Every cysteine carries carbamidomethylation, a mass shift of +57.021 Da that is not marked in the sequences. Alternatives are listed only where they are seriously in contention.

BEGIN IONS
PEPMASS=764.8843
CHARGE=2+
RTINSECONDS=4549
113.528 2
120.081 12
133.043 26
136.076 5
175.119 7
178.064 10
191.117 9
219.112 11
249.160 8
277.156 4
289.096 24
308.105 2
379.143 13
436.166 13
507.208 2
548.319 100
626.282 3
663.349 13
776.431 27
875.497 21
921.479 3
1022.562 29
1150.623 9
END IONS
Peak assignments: {"175.119": "y1", "548.319": "y4", "663.349": "y5", "776.431": "y6", "875.497": "y7", "1022.562": "y8", "1150.623": "y9", "219.112": "b2", "379.143": "b3", "191.117": "a2", "249.160": "internal IY-28", "277.156": "internal IY", "289.096": "internal CQ", "308.105": "internal FC", "436.166": "internal FCQ", "120.081": "imm. F", "133.043": "imm. C(cam)", "136.076": "imm. Y"}
What it could be:
- AFCQFVLDPIYR | 99%
Modifications: only the fixed ones | Calculated mass: 1527.7544 Da | Mass error: -0.2 ppm | Matched intensity: 94% | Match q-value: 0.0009 | Order taken from the database: A1-F2, P9-Y11

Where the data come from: Experimental condition: organism: Medusavirus; material: purified virus particles; extract: whole virion proteins, tryptic digest; genome: AP018495. The protease here was trypsin. Measured on Q Exactive Plus.